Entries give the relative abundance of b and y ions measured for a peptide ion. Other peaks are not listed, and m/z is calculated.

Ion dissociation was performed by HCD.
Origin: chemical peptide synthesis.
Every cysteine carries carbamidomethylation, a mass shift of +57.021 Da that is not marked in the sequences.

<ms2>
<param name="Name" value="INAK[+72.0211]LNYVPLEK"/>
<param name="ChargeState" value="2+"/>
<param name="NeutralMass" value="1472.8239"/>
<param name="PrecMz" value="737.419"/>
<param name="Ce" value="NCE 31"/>
<msms>
  <peak moz="486.292" abundance="100" assignment="y(4)"/>
  <peak moz="228.134" abundance="31" assignment="b(2)"/>
  <peak moz="975.551" abundance="24" assignment="y(8)"/>
  <peak moz="862.467" abundance="23" assignment="y(7)"/>
  <peak moz="147.113" abundance="21" assignment="y(1)"/>
  <peak moz="1175.667" abundance="14" assignment="y(9)"/>
  <peak moz="499.287" abundance="12" assignment="b(4)"/>
  <peak moz="299.171" abundance="11" assignment="b(3)"/>
  <peak moz="585.361" abundance="11" assignment="y(5)"/>
  <peak moz="276.155" abundance="9" assignment="y(2)"/>
  <peak moz="1246.704" abundance="7" assignment="y(10)"/>
  <peak moz="612.372" abundance="5" assignment="b(5)"/>
  <peak moz="726.414" abundance="3" assignment="b(6)"/>
  <peak moz="445.243" abundance="3" assignment="b(7)²⁺"/>
  <peak moz="748.424" abundance="2" assignment="y(6)"/>
  <peak moz="389.239" abundance="2" assignment="y(3)"/>
  <peak moz="988.546" abundance="2" assignment="b(8)"/>
  <peak moz="1360.747" abundance="1" assignment="y(11)"/>
  <peak moz="588.337" abundance="1" assignment="y(9)²⁺"/>
</msms>
</ms2>

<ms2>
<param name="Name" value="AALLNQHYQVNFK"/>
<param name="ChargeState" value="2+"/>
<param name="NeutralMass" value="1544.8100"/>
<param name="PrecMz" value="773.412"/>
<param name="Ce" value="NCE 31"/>
<msms>
  <peak moz="256.166" abundance="100" assignment="b(3)"/>
  <peak moz="294.181" abundance="44" assignment="y(2)"/>
  <peak moz="147.113" abundance="43" assignment="y(1)"/>
  <peak moz="408.224" abundance="43" assignment="y(3)"/>
  <peak moz="935.473" abundance="36" assignment="y(7)"/>
  <peak moz="1177.575" abundance="34" assignment="y(9)"/>
  <peak moz="798.414" abundance="33" assignment="y(6)"/>
  <peak moz="507.293" abundance="25" assignment="y(4)"/>
  <peak moz="143.081" abundance="24" assignment="b(2)"/>
  <peak moz="635.351" abundance="23" assignment="y(5)"/>
  <peak moz="589.291" abundance="20" assignment="y(9)²⁺"/>
  <peak moz="1138.600" abundance="17" assignment="b(10)"/>
  <peak moz="645.833" abundance="17" assignment="y(10)²⁺"/>
  <peak moz="369.250" abundance="17" assignment="b(4)"/>
  <peak moz="702.375" abundance="16" assignment="y(11)²⁺"/>
  <peak moz="748.410" abundance="16" assignment="b(7)"/>
  <peak moz="911.473" abundance="15" assignment="b(8)"/>
  <peak moz="1039.532" abundance="14" assignment="b(9)"/>
  <peak moz="1063.532" abundance="12" assignment="y(8)"/>
  <peak moz="1290.659" abundance="9" assignment="y(10)"/>
  <peak moz="1252.643" abundance="9" assignment="b(11)"/>
  <peak moz="520.270" abundance="6" assignment="b(9)²⁺"/>
  <peak moz="532.270" abundance="5" assignment="y(8)²⁺"/>
  <peak moz="483.293" abundance="4" assignment="b(5)"/>
  <peak moz="468.240" abundance="3" assignment="y(7)²⁺"/>
  <peak moz="1399.712" abundance="3" assignment="b(12)"/>
  <peak moz="737.894" abundance="3" assignment="y(12)²⁺"/>
  <peak moz="569.804" abundance="2" assignment="b(10)²⁺"/>
  <peak moz="700.359" abundance="1" assignment="b(12)²⁺"/>
  <peak moz="1403.743" abundance="1" assignment="y(11)"/>
  <peak moz="626.825" abundance="1" assignment="b(11)²⁺"/>
</msms>
</ms2>

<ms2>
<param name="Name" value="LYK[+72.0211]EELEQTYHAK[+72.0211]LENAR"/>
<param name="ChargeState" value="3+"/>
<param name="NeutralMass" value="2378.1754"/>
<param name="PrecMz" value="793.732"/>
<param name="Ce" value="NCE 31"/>
<msms>
  <peak moz="951.963" abundance="100" assignment="y(15)²⁺"/>
  <peak moz="887.442" abundance="68" assignment="y(14)²⁺"/>
  <peak moz="1052.021" abundance="49" assignment="y(16)²⁺"/>
  <peak moz="822.921" abundance="44" assignment="y(13)²⁺"/>
  <peak moz="873.479" abundance="43" assignment="y(7)"/>
  <peak moz="1010.538" abundance="37" assignment="y(8)"/>
  <peak moz="477.271" abundance="37" assignment="b(3)"/>
  <peak moz="766.379" abundance="37" assignment="y(12)²⁺"/>
  <peak moz="602.326" abundance="29" assignment="y(5)"/>
  <peak moz="175.119" abundance="29" assignment="y(1)"/>
  <peak moz="277.155" abundance="29" assignment="b(2)"/>
  <peak moz="802.442" abundance="28" assignment="y(6)"/>
  <peak moz="505.773" abundance="23" assignment="y(8)²⁺"/>
  <peak moz="1173.601" abundance="19" assignment="y(9)"/>
  <peak moz="1274.649" abundance="17" assignment="y(10)"/>
  <peak moz="489.242" abundance="17" assignment="y(4)"/>
  <peak moz="489.245" abundance="17" assignment="b(7)²⁺"/>
  <peak moz="360.199" abundance="15" assignment="y(3)"/>
  <peak moz="701.857" abundance="15" assignment="y(11)²⁺"/>
  <peak moz="1402.707" abundance="12" assignment="y(11)"/>
  <peak moz="1133.553" abundance="8" assignment="y(17)²⁺"/>
  <peak moz="606.313" abundance="7" assignment="b(4)"/>
  <peak moz="637.828" abundance="7" assignment="y(10)²⁺"/>
  <peak moz="1531.750" abundance="7" assignment="y(12)"/>
  <peak moz="587.304" abundance="6" assignment="y(9)²⁺"/>
  <peak moz="246.156" abundance="5" assignment="y(2)"/>
  <peak moz="735.356" abundance="4" assignment="b(5)"/>
  <peak moz="889.436" abundance="2" assignment="b(13)²⁺"/>
  <peak moz="848.440" abundance="2" assignment="b(6)"/>
  <peak moz="437.243" abundance="1" assignment="y(7)²⁺"/>
  <peak moz="1105.541" abundance="1" assignment="b(8)"/>
  <peak moz="424.724" abundance="1" assignment="b(6)²⁺"/>
  <peak moz="977.483" abundance="1" assignment="b(7)"/>
  <peak moz="1644.834" abundance="1" assignment="y(13)"/>
  <peak moz="239.139" abundance="1" assignment="b(3)²⁺"/>
  <peak moz="1773.877" abundance="1" assignment="y(14)"/>
  <peak moz="1206.589" abundance="1" assignment="b(9)"/>
  <peak moz="1902.919" abundance="1" assignment="y(15)"/>
</msms>
</ms2>

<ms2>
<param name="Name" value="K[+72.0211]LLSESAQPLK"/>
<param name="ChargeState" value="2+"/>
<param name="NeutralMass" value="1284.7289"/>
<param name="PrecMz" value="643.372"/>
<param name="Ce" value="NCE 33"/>
<msms>
  <peak moz="972.536" abundance="100" assignment="y(9)"/>
  <peak moz="357.250" abundance="64" assignment="y(3)"/>
  <peak moz="859.452" abundance="59" assignment="y(8)"/>
  <peak moz="314.207" abundance="42" assignment="b(2)"/>
  <peak moz="427.292" abundance="28" assignment="b(3)"/>
  <peak moz="1085.620" abundance="19" assignment="y(10)"/>
  <peak moz="147.113" abundance="17" assignment="y(1)"/>
  <peak moz="772.420" abundance="14" assignment="y(7)"/>
  <peak moz="643.366" abundance="14" assignment="b(5)"/>
  <peak moz="643.377" abundance="14" assignment="y(6)"/>
  <peak moz="556.345" abundance="6" assignment="y(5)"/>
  <peak moz="485.308" abundance="5" assignment="y(4)"/>
  <peak moz="260.197" abundance="5" assignment="y(2)"/>
  <peak moz="514.324" abundance="2" assignment="b(4)"/>
  <peak moz="929.494" abundance="1" assignment="b(8)"/>
</msms>
</ms2>

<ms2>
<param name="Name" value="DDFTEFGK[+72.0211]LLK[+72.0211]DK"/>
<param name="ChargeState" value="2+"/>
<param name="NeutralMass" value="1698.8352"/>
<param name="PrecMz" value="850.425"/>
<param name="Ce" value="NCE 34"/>
<msms>
  <peak moz="1092.630" abundance="100" assignment="y(8)"/>
  <peak moz="462.256" abundance="89" assignment="y(3)"/>
  <peak moz="945.562" abundance="79" assignment="y(7)"/>
  <peak moz="147.113" abundance="52" assignment="y(1)"/>
  <peak moz="575.340" abundance="47" assignment="y(4)"/>
  <peak moz="688.424" abundance="45" assignment="y(5)"/>
  <peak moz="1221.672" abundance="36" assignment="y(9)"/>
  <peak moz="1322.720" abundance="35" assignment="y(10)"/>
  <peak moz="378.130" abundance="32" assignment="b(3)"/>
  <peak moz="262.140" abundance="25" assignment="y(2)"/>
  <peak moz="231.061" abundance="25" assignment="b(2)"/>
  <peak moz="888.540" abundance="20" assignment="y(6)"/>
  <peak moz="479.177" abundance="16" assignment="b(4)"/>
</msms>
</ms2>

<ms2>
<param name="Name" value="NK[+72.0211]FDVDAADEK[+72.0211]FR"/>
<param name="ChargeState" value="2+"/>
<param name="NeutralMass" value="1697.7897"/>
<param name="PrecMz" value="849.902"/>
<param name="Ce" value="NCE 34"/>
<msms>
  <peak moz="315.166" abundance="100" assignment="b(2)"/>
  <peak moz="175.119" abundance="79" assignment="y(1)"/>
  <peak moz="1384.638" abundance="73" assignment="y(11)"/>
  <peak moz="1023.474" abundance="70" assignment="y(8)"/>
  <peak moz="908.447" abundance="43" assignment="y(7)"/>
  <peak moz="1237.570" abundance="40" assignment="y(10)"/>
  <peak moz="651.346" abundance="37" assignment="y(4)"/>
  <peak moz="1122.543" abundance="26" assignment="y(9)"/>
  <peak moz="462.235" abundance="20" assignment="b(3)"/>
  <peak moz="522.303" abundance="10" assignment="y(3)"/>
  <peak moz="322.187" abundance="8" assignment="y(2)"/>
</msms>
</ms2>

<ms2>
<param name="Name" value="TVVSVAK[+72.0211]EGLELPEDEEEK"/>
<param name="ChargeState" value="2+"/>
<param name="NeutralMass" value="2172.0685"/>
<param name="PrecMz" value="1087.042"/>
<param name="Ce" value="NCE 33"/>
<msms>
  <peak moz="875.363" abundance="100" assignment="y(7)"/>
  <peak moz="1287.595" abundance="27" assignment="y(11)"/>
  <peak moz="988.447" abundance="25" assignment="y(8)"/>
  <peak moz="201.123" abundance="22" assignment="b(2)"/>
  <peak moz="1416.638" abundance="18" assignment="y(12)"/>
  <peak moz="1117.490" abundance="18" assignment="y(9)"/>
  <peak moz="534.241" abundance="14" assignment="y(4)"/>
  <peak moz="649.268" abundance="12" assignment="y(5)"/>
  <peak moz="300.192" abundance="9" assignment="b(3)"/>
  <peak moz="387.224" abundance="8" assignment="b(4)"/>
  <peak moz="147.113" abundance="7" assignment="y(1)"/>
  <peak moz="276.155" abundance="5" assignment="y(2)"/>
  <peak moz="1230.574" abundance="5" assignment="y(10)"/>
</msms>
</ms2>

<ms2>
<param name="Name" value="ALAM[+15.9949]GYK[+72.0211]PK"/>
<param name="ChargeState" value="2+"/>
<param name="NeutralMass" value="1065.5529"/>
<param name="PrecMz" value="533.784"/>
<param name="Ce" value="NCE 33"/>
<msms>
  <peak moz="664.366" abundance="100" assignment="y(5)"/>
  <peak moz="185.128" abundance="69" assignment="b(2)"/>
  <peak moz="882.439" abundance="60" assignment="y(7)"/>
  <peak moz="244.166" abundance="59" assignment="y(2)"/>
  <peak moz="811.402" abundance="37" assignment="y(6)"/>
  <peak moz="444.282" abundance="28" assignment="y(3)"/>
  <peak moz="256.166" abundance="25" assignment="b(3)"/>
  <peak moz="406.205" abundance="17" assignment="y(6)²⁺"/>
  <peak moz="441.723" abundance="14" assignment="y(7)²⁺"/>
  <peak moz="147.113" abundance="11" assignment="y(1)"/>
  <peak moz="607.345" abundance="8" assignment="y(4)"/>
  <peak moz="403.201" abundance="4" assignment="b(4)"/>
  <peak moz="498.265" abundance="4" assignment="y(8)²⁺"/>
  <peak moz="995.523" abundance="2" assignment="y(8)"/>
  <peak moz="460.222" abundance="1" assignment="b(5)"/>
  <peak moz="623.286" abundance="1" assignment="b(6)"/>
</msms>
</ms2>

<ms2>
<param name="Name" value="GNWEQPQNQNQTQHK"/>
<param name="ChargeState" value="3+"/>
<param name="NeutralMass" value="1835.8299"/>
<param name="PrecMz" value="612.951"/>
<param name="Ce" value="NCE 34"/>
<msms>
  <peak moz="611.800" abundance="100" assignment="y(10)²⁺"/>
  <peak moz="997.481" abundance="37" assignment="y(8)"/>
  <peak moz="1222.592" abundance="30" assignment="y(10)"/>
  <peak moz="755.379" abundance="24" assignment="y(6)"/>
  <peak moz="284.172" abundance="24" assignment="y(2)"/>
  <peak moz="513.278" abundance="21" assignment="y(4)"/>
  <peak moz="172.072" abundance="19" assignment="b(2)"/>
  <peak moz="358.151" abundance="13" assignment="b(3)"/>
  <peak moz="147.113" abundance="11" assignment="y(1)"/>
  <peak moz="563.273" abundance="9" assignment="y(9)²⁺"/>
  <peak moz="883.438" abundance="8" assignment="y(7)"/>
  <peak moz="641.337" abundance="8" assignment="y(5)"/>
  <peak moz="487.194" abundance="6" assignment="b(4)"/>
  <peak moz="412.230" abundance="5" assignment="y(3)"/>
  <peak moz="1125.540" abundance="4" assignment="y(9)"/>
  <peak moz="740.350" abundance="3" assignment="y(12)²⁺"/>
  <peak moz="499.244" abundance="2" assignment="y(8)²⁺"/>
</msms>
</ms2>

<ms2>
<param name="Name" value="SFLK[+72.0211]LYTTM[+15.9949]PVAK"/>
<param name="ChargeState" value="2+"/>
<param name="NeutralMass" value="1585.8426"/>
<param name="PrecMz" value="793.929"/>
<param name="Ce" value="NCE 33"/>
<msms>
  <peak moz="414.271" abundance="100" assignment="y(4)"/>
  <peak moz="218.150" abundance="75" assignment="y(2)"/>
  <peak moz="147.113" abundance="69" assignment="y(1)"/>
  <peak moz="235.108" abundance="67" assignment="b(2)"/>
  <peak moz="926.465" abundance="63" assignment="y(8)"/>
  <peak moz="1039.549" abundance="56" assignment="y(9)"/>
  <peak moz="763.402" abundance="37" assignment="y(7)"/>
  <peak moz="348.192" abundance="26" assignment="b(3)"/>
  <peak moz="662.354" abundance="22" assignment="y(6)"/>
  <peak moz="1239.665" abundance="21" assignment="y(10)"/>
  <peak moz="548.308" abundance="18" assignment="b(4)"/>
  <peak moz="561.307" abundance="18" assignment="y(5)"/>
  <peak moz="661.392" abundance="9" assignment="b(5)"/>
</msms>
</ms2>